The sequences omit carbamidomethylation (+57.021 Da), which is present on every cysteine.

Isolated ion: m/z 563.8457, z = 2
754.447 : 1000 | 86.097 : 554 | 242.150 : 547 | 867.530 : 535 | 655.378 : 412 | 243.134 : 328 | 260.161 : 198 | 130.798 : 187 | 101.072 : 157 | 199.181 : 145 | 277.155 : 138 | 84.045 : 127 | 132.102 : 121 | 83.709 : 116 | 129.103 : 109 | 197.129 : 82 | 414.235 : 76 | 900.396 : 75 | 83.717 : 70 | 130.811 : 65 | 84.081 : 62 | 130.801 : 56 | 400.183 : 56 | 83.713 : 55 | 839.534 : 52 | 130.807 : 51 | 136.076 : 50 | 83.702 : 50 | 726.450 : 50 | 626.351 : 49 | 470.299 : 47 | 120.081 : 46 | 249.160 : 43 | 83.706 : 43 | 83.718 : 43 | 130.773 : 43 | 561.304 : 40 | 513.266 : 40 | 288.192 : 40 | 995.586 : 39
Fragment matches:
y1: 132.102
y2: 260.161
b4: 470.299
b6: 655.378
b7: 754.447
b8: 867.530
b9: 995.586
y2-18: 242.150
y2-17: 243.134
a7: 726.450
a8: 839.534
internal DGQV: 400.183
Imm-Q-17: 84.045
Imm-K-17: 84.081
Imm-L/I: 86.097
Imm-Q: 101.072
Proposed sequence: KLIDGQVIQL
Certainty: high
Modifications: none; Calculated monoisotopic mass: 1125.6758 Da; Precursor error: +1.0 ppm; Intensity explained: 71%; Bond coverage: 5 of 9; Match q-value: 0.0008; Residues the ladder does not order: K1-D4, G5-Q6

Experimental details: Organism(s): Homo sapiens. Conditions of this sample: strain: Fibro-iPSC; material: cells; treatment: interferon gamma; dose: 40 ng/mL; time: 72 hours; extract: MHC class I immunoprecipitation (W6/32). The peptides under study were measured in the absence of a protease digestion step. Analysis was carried out on Q Exactive HF.